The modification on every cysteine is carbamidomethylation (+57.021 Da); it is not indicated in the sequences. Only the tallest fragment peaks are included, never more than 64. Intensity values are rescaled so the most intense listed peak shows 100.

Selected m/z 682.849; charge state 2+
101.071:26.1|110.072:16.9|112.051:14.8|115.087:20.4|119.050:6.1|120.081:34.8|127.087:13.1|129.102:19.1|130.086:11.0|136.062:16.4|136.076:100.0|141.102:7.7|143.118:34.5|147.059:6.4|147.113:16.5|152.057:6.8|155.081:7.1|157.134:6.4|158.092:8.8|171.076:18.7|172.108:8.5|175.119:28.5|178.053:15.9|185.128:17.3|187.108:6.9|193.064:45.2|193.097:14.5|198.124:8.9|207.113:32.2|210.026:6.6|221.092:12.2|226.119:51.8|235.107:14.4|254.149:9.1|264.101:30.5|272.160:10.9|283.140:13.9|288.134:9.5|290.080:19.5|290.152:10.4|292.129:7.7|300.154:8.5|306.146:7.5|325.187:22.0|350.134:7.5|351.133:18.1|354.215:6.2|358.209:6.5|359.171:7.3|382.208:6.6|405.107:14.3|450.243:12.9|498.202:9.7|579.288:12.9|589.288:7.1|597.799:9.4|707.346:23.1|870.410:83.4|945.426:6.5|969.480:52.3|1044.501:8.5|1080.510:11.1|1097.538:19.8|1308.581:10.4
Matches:
1) LGPQVYQEFQR [almost certain]
Calculated mass: 1363.6884 Da | Share of listed intensity explained: 45% | Backbone bonds with an ion: 8 of 10 | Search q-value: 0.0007 | Protein match: Diapolycopene oxygenase (A1356_10680, A0AA91I5M6) | Position in protein: 119-129 | Residues whose order the peaks leave open: L1-G2, F9-Q10
Marked peaks:
101.071:26.1 = imm. Q|110.072:16.9 = none|112.051:14.8 = none|115.087:20.4 = none|119.050:6.1 = none|120.081:34.8 = imm. F|127.087:13.1 = none|129.102:19.1 = none|130.086:11.0 = none|136.062:16.4 = none|136.076:100.0 = imm. Y|141.102:7.7 = none|143.118:34.5 = a2|147.059:6.4 = none|147.113:16.5 = none|152.057:6.8 = none|155.081:7.1 = none|157.134:6.4 = none|158.092:8.8 = y1-NH3|171.076:18.7 = none|172.108:8.5 = none|175.119:28.5 = y1|178.053:15.9 = none|185.128:17.3 = none|187.108:6.9 = none|193.064:45.2 = none|193.097:14.5 = none|198.124:8.9 = none|207.113:32.2 = none|210.026:6.6 = none|221.092:12.2 = none|226.119:51.8 = none|235.107:14.4 = none|254.149:9.1 = none|264.101:30.5 = none|272.160:10.9 = none|283.140:13.9 = int(GPQ)|288.134:9.5 = none|290.080:19.5 = none|290.152:10.4 = none|292.129:7.7 = none|300.154:8.5 = none|306.146:7.5 = none|325.187:22.0 = int(PQV)|350.134:7.5 = none|351.133:18.1 = none|354.215:6.2 = none|358.209:6.5 = none|359.171:7.3 = none|382.208:6.6 = int(GPQV)|405.107:14.3 = none|450.243:12.9 = y3|498.202:9.7 = none|579.288:12.9 = y4|589.288:7.1 = y9-NH3^2+|597.799:9.4 = y9^2+|707.346:23.1 = y5|870.410:83.4 = y6|945.426:6.5 = none|969.480:52.3 = y7|1044.501:8.5 = none|1080.510:11.1 = y8-NH3|1097.538:19.8 = y8|1308.581:10.4 = none

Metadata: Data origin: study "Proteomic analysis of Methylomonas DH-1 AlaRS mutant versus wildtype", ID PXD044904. Sample: Methylomonas sp. Experimental condition: strain: DH-1; material: cells; medium: nitrate mineral salts medium with 20% methane. Digestion of the proteins employed trypsin. MS/MS on Q Exactive Plus, fragmentation by HCD.